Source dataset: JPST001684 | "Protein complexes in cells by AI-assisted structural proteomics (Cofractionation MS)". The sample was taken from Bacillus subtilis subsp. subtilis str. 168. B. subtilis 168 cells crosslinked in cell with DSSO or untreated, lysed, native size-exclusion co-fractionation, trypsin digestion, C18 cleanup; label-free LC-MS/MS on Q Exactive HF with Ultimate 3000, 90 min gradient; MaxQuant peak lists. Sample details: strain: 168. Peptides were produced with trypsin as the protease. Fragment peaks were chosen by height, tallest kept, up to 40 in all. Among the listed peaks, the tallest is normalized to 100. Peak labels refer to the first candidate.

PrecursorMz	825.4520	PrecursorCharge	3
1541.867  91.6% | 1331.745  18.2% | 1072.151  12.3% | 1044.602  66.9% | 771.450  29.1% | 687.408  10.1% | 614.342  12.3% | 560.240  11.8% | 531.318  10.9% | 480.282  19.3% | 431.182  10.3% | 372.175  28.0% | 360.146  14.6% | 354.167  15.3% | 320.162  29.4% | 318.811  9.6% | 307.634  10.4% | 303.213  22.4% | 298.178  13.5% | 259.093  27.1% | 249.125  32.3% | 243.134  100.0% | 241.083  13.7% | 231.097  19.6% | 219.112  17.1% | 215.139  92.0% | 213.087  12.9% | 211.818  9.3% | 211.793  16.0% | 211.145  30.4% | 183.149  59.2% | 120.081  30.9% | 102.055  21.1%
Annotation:
303.213 → y2
531.318 → y4
1044.602 → y9
1331.745 → y12
1541.867 → y14
771.450 → y14++
243.134 → b2
372.175 → b3
614.342 → y11-NH3++
354.167 → b3-H2O
215.139 → a2
213.087 → int ET-H2O
219.112 → int FA
231.097 → int ET
241.083 → int EE-H2O
259.093 → int EE
298.178 → int PIS
320.162 → int TFA
102.055 → immonium E
120.081 → immonium F
Proposed peptides:
#1 LEEETFAIPISSIIETAVIDRK (prob. 90%)
Molecular formula: C111H184N26O37
Calculated monoisotopic mass: 2473.3316 Da
Precursor mass error: +1.0 ppm
Matched intensity: 73%
Bond coverage: 7 of 21
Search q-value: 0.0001
Source protein: Chemotaxis protein CheA (cheA, P29072)
Position in protein: 550-571
Taxon: Bacillus subtilis
Order not fixed by the main ion series: L1-E2, E4-I8, P9-I10, S11-I13, I14-V18, I19-D20, R21-K22